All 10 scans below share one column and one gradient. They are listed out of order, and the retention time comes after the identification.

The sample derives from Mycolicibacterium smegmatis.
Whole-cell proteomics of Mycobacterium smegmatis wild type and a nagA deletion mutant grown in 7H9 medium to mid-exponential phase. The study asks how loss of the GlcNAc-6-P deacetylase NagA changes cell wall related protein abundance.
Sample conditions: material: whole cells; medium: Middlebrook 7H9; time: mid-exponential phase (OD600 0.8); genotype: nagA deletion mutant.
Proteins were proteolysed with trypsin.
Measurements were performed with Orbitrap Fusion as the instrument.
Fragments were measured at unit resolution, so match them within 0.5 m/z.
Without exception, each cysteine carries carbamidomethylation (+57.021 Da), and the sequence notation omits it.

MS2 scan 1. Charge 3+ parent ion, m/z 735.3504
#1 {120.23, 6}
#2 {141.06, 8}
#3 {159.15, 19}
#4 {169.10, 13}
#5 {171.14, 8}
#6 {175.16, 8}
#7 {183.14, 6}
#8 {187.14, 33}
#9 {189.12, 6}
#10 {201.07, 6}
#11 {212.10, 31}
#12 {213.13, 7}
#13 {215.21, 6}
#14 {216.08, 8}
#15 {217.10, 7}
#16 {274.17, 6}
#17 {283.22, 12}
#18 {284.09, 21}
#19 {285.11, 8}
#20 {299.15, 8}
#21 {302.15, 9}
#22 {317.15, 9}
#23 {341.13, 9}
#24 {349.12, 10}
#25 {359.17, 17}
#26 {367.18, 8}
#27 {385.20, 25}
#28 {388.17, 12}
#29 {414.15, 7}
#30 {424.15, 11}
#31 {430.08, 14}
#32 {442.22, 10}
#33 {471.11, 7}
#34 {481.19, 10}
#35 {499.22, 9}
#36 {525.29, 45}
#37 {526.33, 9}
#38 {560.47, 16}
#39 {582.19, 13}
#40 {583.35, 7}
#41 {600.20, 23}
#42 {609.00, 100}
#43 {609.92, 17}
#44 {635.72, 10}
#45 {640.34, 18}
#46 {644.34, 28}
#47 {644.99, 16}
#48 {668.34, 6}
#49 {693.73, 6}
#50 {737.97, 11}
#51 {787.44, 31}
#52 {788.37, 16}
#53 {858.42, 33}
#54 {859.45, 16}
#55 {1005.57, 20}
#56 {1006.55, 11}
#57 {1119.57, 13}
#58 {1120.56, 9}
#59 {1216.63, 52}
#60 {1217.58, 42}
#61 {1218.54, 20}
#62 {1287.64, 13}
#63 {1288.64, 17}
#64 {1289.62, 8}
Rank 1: EGDTGGTISVAPNFAFDHAAAR
How sure: very high
Peak identities:
| m/z | ion |
|---|---|
| 120.23 | imm(F) |
| 159.15 | a2 or y3^2 |
| 169.10 | b2-H2O |
| 175.16 | y1 |
| 187.14 | b2 |
| 274.17 | a3 |
| 284.09 | b3-H2O |
| 299.15 | y3-H2O |
| 302.15 | b3 |
| 317.15 | y3 |
| 385.20 | b4-H2O |
| 388.17 | y4 |
| 430.08 | y12^3 or y8^2 |
| 442.22 | b5-H2O |
| 499.22 | b6-H2O |
| 525.29 | y5 |
| 526.33 | y5 isotope |
| 560.47 | y10^2 |
| 609.00 | y11^2 |
| 640.34 | y6 |
| 644.34 | y12^2 |
| 787.44 | y7 |
| 788.37 | y7 isotope |
| 858.42 | y8 |
| 859.45 | y8 isotope |
| 1005.57 | y9 |
| 1006.55 | y9 isotope |
| 1119.57 | y10 |
| 1120.56 | y10 isotope |
| 1216.63 | y11 |
| 1217.58 | y11 isotope |
| 1287.64 | y12 |
Retention time: 64.7 min

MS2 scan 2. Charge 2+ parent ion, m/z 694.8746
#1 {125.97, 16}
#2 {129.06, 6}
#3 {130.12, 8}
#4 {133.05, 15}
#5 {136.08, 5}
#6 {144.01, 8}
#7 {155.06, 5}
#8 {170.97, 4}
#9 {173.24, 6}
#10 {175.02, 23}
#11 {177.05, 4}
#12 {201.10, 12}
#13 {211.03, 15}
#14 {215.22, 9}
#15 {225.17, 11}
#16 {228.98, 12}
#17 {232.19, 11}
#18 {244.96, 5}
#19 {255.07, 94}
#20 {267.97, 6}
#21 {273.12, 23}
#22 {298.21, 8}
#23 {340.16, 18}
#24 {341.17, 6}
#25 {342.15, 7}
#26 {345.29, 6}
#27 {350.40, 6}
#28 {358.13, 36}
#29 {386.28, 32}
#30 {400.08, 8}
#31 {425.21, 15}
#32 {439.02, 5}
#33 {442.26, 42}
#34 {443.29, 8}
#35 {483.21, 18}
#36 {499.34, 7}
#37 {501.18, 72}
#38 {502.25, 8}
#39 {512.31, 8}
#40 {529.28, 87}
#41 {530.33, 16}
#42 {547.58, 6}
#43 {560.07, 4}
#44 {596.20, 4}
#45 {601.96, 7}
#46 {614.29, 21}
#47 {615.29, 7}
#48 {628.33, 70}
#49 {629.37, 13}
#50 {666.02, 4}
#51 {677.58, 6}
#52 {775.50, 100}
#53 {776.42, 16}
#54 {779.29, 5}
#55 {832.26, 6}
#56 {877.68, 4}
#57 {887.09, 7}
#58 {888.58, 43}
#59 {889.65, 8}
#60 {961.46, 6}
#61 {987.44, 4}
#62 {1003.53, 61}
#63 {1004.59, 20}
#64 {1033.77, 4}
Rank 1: (+42.01)-TELDLFVSPLGR
How sure: very high
Peak identities:
| m/z | ion |
|---|---|
| 144.01 | b1 |
| 175.02 | y1 |
| 232.19 | y2 |
| 255.07 | b2-H2O |
| 273.12 | b2 |
| 345.29 | y3 |
| 358.13 | a3 |
| 386.28 | b3 |
| 425.21 | y4-NH3 |
| 442.26 | y4 |
| 443.29 | y4 isotope |
| 483.21 | b4-H2O |
| 501.18 | b4 |
| 512.31 | y5-NH3 |
| 529.28 | y5 |
| 530.33 | y5 isotope |
| 596.20 | b5-H2O |
| 614.29 | b5 |
| 615.29 | b5 isotope |
| 628.33 | y6 |
| 629.37 | y6 isotope |
| 775.50 | y7 |
| 776.42 | y7 isotope |
| 888.58 | y8 |
| 889.65 | y8 isotope |
| 1003.53 | y9 |
| 1004.59 | y9 isotope |
Retention time: 110.4 min

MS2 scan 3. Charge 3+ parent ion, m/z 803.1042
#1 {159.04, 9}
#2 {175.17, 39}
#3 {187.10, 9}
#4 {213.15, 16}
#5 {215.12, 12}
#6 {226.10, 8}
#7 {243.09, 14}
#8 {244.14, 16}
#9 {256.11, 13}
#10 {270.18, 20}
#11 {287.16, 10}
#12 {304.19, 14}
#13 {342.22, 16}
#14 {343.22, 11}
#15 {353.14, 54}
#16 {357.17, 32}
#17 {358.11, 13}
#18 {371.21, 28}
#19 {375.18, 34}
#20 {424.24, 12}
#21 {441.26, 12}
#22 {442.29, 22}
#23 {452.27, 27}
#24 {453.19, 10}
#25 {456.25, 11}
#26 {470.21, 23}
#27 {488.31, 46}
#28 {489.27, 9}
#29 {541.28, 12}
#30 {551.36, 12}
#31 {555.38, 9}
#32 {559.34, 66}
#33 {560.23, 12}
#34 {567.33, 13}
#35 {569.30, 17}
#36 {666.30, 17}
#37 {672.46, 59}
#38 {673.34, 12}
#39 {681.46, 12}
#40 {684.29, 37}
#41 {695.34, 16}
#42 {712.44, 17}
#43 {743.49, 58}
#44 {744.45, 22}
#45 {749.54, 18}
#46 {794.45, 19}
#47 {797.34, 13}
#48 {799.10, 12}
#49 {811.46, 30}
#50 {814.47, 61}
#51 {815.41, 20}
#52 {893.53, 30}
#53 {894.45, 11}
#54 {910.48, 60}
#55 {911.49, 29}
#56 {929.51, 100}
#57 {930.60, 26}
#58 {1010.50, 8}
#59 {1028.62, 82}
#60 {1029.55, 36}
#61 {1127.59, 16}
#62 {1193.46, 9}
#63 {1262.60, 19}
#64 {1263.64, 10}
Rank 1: WGLINQVVPDGTVVDAALALAER
How sure: very high
Peak identities:
| m/z | ion |
|---|---|
| 159.04 | imm(W) |
| 175.17 | y1 |
| 226.10 | b2-H2O |
| 244.14 | b2 |
| 287.16 | y2-NH3 |
| 304.19 | y2 |
| 357.17 | b3 |
| 375.18 | y3 |
| 442.29 | a4 |
| 452.27 | b4-H2O |
| 453.19 | b4-H2O isotope |
| 470.21 | b4 |
| 488.31 | y4 |
| 489.27 | y4 isotope |
| 541.28 | y5-H2O |
| 555.38 | y11-H2O^2 |
| 559.34 | y5 |
| 560.23 | y5 isotope |
| 567.33 | b5-NH3 |
| 672.46 | y6 |
| 673.34 | y6 isotope |
| 681.46 | b13-H2O^2 |
| 695.34 | b6-NH3 |
| 712.44 | b6 |
| 743.49 | y7 |
| 744.45 | y7 isotope |
| 749.54 | y15^2 |
| 794.45 | b7-NH3 |
| 799.10 | y16^2 |
| 811.46 | b7 |
| 814.47 | y8 |
| 815.41 | y8 isotope |
| 893.53 | b8-NH3 |
| 894.45 | b8-NH3 isotope |
| 910.48 | b8 |
| 929.51 | y9 |
| 930.60 | y9 isotope |
| 1028.62 | y10 |
| 1029.55 | y10 isotope |
| 1127.59 | y11 |
Retention time: 108.9 min

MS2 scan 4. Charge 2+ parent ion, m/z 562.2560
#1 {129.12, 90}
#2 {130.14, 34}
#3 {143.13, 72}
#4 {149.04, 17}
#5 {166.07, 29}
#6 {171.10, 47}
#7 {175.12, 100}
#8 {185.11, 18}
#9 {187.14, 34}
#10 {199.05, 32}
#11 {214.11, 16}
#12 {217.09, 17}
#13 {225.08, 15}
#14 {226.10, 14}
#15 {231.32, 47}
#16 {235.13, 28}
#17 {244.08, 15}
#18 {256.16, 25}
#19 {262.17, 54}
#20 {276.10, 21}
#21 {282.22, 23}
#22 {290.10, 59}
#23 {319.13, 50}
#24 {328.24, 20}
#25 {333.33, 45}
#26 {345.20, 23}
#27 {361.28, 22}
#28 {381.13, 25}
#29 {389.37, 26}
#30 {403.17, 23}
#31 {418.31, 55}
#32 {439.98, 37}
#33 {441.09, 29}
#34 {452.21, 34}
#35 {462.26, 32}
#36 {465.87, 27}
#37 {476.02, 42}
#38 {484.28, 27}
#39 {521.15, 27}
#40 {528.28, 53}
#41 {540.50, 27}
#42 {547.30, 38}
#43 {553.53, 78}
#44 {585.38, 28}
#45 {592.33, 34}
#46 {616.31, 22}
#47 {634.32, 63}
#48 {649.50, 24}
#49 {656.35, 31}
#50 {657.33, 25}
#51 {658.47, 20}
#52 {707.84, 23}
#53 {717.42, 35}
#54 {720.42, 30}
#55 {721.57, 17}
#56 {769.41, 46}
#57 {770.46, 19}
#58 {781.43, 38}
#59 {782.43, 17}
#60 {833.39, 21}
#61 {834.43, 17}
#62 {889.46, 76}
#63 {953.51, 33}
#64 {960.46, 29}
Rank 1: VAGDM(+15.99)SEVGSR
How sure: very high
Peak identities:
| m/z | ion |
|---|---|
| 143.13 | a2 |
| 171.10 | b2 |
| 175.12 | y1 |
| 262.17 | y2 |
| 319.13 | y3 |
| 418.31 | y4 |
| 547.30 | y5 |
| 553.53 | precursor-H2O^2 |
| 616.31 | y6-H2O |
| 634.32 | y6 |
| 781.43 | y7 |
| 782.43 | y7 isotope |
| 953.51 | y9 |
Retention time: 20.0 min

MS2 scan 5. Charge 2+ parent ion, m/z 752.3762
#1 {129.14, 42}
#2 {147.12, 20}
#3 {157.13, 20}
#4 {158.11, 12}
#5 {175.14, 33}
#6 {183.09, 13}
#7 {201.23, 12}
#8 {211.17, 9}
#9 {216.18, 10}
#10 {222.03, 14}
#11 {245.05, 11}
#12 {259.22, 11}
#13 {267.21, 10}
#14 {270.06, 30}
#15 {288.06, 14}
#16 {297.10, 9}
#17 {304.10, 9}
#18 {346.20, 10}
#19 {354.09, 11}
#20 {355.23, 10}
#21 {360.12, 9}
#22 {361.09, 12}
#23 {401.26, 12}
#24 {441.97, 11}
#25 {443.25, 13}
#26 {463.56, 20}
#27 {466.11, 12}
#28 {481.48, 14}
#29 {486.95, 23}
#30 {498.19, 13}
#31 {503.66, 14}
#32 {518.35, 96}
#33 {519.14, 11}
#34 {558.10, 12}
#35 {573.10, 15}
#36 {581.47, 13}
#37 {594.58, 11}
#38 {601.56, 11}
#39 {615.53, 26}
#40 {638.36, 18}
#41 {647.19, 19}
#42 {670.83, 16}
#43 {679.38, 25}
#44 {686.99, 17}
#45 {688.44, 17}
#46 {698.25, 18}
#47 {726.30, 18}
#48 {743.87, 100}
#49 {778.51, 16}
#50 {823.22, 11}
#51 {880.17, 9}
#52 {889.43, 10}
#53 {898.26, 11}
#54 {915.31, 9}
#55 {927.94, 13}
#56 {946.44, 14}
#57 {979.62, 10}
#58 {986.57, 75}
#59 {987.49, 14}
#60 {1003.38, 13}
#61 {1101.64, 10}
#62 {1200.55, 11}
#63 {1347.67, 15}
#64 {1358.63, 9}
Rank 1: RFVDAHYGPTGAGR
How sure: very high
Peak identities:
| m/z | ion |
|---|---|
| 129.14 | a1 |
| 157.13 | y1-H2O |
| 175.14 | y1 |
| 304.10 | b2 |
| 360.12 | y4 |
| 443.25 | y5-H2O |
| 518.35 | b4 |
| 615.53 | y7 |
| 726.30 | b6 |
| 743.87 | precursor-H2O^2 |
| 778.51 | y8 |
| 889.43 | b7 |
| 915.31 | y9 |
| 946.44 | b8 |
| 986.57 | y10 |
| 987.49 | y10 isotope |
| 1101.64 | y11 |
| 1200.55 | y12 |
| 1347.67 | y13 |
Retention time: 25.8 min

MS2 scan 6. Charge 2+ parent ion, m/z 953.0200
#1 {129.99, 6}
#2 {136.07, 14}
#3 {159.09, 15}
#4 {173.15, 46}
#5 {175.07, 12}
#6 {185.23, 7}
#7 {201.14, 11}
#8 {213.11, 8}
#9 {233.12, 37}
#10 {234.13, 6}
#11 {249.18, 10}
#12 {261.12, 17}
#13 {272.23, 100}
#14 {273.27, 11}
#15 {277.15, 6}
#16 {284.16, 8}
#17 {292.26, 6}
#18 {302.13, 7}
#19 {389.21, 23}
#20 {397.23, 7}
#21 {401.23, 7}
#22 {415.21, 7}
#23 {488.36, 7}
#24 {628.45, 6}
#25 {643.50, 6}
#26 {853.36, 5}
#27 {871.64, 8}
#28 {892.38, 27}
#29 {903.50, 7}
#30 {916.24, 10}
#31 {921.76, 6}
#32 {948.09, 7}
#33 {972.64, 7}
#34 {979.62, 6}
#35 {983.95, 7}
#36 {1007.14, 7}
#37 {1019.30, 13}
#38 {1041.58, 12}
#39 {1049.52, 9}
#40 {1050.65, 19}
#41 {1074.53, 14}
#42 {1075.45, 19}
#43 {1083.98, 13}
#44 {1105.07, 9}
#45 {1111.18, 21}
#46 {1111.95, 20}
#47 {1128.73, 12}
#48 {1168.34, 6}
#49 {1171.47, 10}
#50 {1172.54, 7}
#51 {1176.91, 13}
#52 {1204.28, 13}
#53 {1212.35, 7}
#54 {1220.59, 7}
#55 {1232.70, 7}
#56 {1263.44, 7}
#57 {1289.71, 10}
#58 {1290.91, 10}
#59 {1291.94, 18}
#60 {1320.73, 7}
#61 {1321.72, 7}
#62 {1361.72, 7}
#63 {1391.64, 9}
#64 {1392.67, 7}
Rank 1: ISTIVASAIEYEIKDPR
How sure: very high
Peak identities:
| m/z | ion |
|---|---|
| 136.07 | imm(Y) |
| 173.15 | a2 |
| 175.07 | y1 |
| 201.14 | b2 |
| 272.23 | y2 |
| 284.16 | b3-H2O |
| 302.13 | b3 |
| 397.23 | b4-H2O |
| 415.21 | b4 |
| 628.45 | y5 |
| 903.50 | y7-NH3 |
| 1049.52 | y8 |
| 1320.73 | y11 |
| 1321.72 | y11 isotope |
| 1391.64 | y12 |
| 1392.67 | y12 isotope |
Retention time: 77.5 min

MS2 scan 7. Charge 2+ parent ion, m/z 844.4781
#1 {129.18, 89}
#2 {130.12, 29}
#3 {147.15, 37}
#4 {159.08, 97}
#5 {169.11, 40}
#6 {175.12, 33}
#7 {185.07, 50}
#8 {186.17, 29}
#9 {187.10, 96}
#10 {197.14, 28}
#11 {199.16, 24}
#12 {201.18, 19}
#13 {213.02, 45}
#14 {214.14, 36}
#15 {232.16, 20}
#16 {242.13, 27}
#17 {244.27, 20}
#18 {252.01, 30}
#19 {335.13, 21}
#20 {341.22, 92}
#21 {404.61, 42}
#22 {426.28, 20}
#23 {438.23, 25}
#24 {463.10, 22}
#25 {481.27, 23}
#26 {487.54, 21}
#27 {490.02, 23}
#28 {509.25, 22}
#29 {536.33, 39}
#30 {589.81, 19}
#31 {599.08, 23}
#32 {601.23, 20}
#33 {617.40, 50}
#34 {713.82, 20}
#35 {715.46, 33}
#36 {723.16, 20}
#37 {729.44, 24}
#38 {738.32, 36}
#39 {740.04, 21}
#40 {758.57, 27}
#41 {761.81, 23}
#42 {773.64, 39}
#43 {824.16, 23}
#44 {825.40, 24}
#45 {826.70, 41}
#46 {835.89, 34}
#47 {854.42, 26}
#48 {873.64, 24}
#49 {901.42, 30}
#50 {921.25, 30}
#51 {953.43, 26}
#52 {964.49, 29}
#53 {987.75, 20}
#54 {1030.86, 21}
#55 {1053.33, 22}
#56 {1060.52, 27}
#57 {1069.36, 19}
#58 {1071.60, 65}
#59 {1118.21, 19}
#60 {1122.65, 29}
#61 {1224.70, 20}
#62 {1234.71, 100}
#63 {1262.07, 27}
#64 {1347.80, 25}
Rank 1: VLQIYNALRPNASTK
How sure: very high
Peak identities:
| m/z | ion |
|---|---|
| 129.18 | y1-H2O |
| 147.15 | y1 |
| 185.07 | a2 |
| 335.13 | y3 |
| 341.22 | b3 |
| 426.28 | a4 |
| 536.33 | y10^2 or b9^2 |
| 617.40 | y6 or b5 |
| 729.44 | y13-H2O^2 |
| 738.32 | y13^2 |
| 773.64 | y7 |
| 835.89 | precursor-H2O^2 |
| 1071.60 | y10 |
| 1234.71 | y11 |
| 1347.80 | y12 |
Retention time: 49.5 min

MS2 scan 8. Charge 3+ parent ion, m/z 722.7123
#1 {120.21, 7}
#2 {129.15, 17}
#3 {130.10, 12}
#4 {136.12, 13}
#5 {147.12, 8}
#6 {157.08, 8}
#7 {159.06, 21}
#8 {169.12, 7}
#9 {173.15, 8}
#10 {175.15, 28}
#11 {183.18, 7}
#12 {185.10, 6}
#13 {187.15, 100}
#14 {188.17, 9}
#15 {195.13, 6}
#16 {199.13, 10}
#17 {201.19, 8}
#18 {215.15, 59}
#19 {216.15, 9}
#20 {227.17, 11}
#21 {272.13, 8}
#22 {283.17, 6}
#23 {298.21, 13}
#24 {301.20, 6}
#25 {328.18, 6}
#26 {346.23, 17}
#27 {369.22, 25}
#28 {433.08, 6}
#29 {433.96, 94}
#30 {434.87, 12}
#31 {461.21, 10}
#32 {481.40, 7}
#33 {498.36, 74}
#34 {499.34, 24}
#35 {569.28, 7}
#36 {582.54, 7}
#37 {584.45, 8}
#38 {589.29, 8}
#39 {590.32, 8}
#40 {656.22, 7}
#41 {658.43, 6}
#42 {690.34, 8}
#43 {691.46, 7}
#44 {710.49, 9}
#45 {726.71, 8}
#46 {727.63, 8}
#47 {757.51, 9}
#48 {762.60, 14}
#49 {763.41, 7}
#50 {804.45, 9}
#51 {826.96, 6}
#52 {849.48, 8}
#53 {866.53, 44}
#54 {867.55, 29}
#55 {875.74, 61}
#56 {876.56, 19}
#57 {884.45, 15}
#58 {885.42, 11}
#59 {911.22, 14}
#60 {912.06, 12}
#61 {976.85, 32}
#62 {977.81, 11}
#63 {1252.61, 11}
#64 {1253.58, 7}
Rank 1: TIMAPEAAAESLDPRDPLLR
How sure: very high
Peak identities:
| m/z | ion |
|---|---|
| 157.08 | y1-H2O |
| 175.15 | y1 |
| 187.15 | a2 |
| 201.19 | y3^2 |
| 215.15 | b2 |
| 328.18 | b3-H2O |
| 346.23 | b3 |
| 433.96 | y7^2 |
| 481.40 | y4-NH3 |
| 498.36 | y4 |
| 499.34 | y4 isotope |
| 582.54 | y10-H2O^2 |
| 690.34 | b14-H2O^2 |
| 762.60 | y14^2 |
| 826.96 | y15^2 |
| 849.48 | y7-NH3 |
| 866.53 | y7 |
| 867.55 | y7 isotope |
| 875.74 | y16^2 |
| 911.22 | y17^2 |
| 976.85 | y18^2 |
Retention time: 80.2 min

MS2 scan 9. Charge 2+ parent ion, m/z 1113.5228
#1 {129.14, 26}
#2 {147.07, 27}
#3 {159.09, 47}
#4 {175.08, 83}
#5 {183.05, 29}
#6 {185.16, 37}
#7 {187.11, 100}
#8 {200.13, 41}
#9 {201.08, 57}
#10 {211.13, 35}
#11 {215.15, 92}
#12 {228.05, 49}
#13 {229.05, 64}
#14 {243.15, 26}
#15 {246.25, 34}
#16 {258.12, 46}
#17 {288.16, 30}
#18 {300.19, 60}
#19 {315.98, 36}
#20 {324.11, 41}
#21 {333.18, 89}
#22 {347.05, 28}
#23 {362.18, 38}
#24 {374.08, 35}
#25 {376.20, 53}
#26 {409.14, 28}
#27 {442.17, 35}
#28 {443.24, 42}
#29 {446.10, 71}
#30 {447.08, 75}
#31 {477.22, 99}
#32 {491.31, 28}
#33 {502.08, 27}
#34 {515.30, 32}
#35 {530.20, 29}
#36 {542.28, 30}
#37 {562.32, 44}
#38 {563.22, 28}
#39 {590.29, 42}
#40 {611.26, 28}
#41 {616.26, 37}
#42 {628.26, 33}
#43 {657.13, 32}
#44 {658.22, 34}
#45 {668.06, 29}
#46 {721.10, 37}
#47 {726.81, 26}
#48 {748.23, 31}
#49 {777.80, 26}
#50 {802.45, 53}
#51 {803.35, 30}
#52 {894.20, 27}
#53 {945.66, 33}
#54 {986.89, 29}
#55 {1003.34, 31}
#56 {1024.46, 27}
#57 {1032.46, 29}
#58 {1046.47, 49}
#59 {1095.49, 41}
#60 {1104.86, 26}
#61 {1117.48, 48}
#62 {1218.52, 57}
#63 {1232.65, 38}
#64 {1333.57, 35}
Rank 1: DVFDLMATDTAEDWAVISAR
How sure: very high
Peak identities:
| m/z | ion |
|---|---|
| 159.09 | imm(W) |
| 175.08 | y1 |
| 187.11 | a2 |
| 215.15 | b2 |
| 246.25 | y2 |
| 333.18 | y3 |
| 362.18 | b3 |
| 446.10 | y4 |
| 477.22 | b4 |
| 590.29 | b5 |
| 616.26 | y6 |
| 802.45 | y7 |
| 803.35 | y7 isotope |
| 1046.47 | y9 |
| 1117.48 | y10 |
| 1218.52 | y11 |
| 1333.57 | y12 |
Retention time: 110.5 min

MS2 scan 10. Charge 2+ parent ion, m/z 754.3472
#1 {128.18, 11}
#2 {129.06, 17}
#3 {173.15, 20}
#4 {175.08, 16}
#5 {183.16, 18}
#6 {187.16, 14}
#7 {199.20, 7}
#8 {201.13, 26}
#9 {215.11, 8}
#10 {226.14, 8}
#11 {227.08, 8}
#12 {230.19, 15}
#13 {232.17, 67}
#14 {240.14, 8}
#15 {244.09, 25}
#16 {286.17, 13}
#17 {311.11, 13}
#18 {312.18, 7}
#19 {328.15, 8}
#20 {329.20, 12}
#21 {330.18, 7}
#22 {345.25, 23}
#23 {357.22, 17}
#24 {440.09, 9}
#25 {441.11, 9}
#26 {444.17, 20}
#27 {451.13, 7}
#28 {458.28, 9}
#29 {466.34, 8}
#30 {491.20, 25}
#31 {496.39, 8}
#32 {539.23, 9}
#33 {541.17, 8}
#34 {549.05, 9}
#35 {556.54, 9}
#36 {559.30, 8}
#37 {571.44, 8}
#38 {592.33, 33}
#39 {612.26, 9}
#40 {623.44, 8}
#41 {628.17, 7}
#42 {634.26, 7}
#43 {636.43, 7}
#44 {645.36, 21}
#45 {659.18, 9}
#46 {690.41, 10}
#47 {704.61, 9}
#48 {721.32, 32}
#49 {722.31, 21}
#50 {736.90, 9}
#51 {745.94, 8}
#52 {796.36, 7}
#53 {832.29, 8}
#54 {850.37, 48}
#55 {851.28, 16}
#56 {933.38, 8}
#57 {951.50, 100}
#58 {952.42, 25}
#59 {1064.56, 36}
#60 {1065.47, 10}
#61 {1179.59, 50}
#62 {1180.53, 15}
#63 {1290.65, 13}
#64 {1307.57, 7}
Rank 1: VTQDLTEETGSDGR
How sure: very high
Peak identities:
| m/z | ion |
|---|---|
| 173.15 | a2 |
| 175.08 | y1 |
| 183.16 | b2-H2O |
| 201.13 | b2 |
| 215.11 | y2-NH3 |
| 232.17 | y2 |
| 311.11 | b3-H2O |
| 329.20 | b3 |
| 444.17 | b4 |
| 491.20 | y5 |
| 539.23 | b5-H2O |
| 592.33 | y6 |
| 721.32 | y7 |
| 832.29 | y8-H2O |
| 850.37 | y8 |
| 851.28 | y8 isotope |
| 933.38 | y9-H2O |
| 951.50 | y9 |
| 952.42 | y9 isotope |
| 1064.56 | y10 |
| 1065.47 | y10 isotope |
| 1179.59 | y11 |
| 1180.53 | y11 isotope |
| 1307.57 | y12 |
Retention time: 26.6 min